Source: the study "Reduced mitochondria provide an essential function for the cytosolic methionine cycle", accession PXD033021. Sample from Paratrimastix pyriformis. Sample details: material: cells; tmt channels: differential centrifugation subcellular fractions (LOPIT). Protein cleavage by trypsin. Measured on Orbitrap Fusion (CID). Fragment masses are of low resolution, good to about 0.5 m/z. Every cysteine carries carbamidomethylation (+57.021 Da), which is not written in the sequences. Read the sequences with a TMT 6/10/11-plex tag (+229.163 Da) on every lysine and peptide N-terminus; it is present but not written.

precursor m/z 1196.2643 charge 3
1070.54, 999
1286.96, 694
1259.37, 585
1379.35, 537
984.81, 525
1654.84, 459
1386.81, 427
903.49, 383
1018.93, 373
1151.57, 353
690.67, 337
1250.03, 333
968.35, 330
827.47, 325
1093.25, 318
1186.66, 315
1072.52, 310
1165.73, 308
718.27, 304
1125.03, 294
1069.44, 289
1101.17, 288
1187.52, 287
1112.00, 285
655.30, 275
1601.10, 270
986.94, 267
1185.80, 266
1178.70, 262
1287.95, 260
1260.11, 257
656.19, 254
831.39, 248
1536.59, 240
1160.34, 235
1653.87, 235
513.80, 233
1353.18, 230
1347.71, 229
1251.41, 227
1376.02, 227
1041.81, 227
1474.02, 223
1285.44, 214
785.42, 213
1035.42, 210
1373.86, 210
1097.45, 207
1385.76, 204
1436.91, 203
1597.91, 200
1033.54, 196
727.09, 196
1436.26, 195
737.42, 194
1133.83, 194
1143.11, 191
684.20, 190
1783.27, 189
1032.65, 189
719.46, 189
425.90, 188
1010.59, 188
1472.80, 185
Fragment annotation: 655.30 -> b(4), 718.27 -> y(6), 827.47 -> b(14)^2, 831.39 -> y(7), 903.49 -> y(16)^2, 984.81 -> b(16)^2, 1018.93 -> b(17)-H2O^2, 1035.42 -> b(8)-H2O, 1070.54 -> y(10), 1185.80 -> y(11), 1250.03 -> b(21)-H2O^2, 1259.37 -> b(21)^2, 1385.76 -> y(13), 1601.10 -> b(28)^2, 1653.87 -> b(14)
First choice: EQPAPTAEEESALAQWSFVTDPAALEDSVLR 90%
Calculated monoisotopic mass: 3585.7678 Da | Precursor mass error: +0.9 ppm | Intensity explained: 30% | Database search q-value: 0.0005 | From protein: DNA repair and recombination protein RAD54B (PAPYR_7430, A0ABQ8UK43) | Protein positions: 895-925 | Protein's organism: Paratrimastix pyriformis | Measured neutral mass: 3585.771 Da | Order not shown by the fragments: E1-A4, P5-A14, S17-F18, V19-T20, P22-A24, E26-S28, V29-R31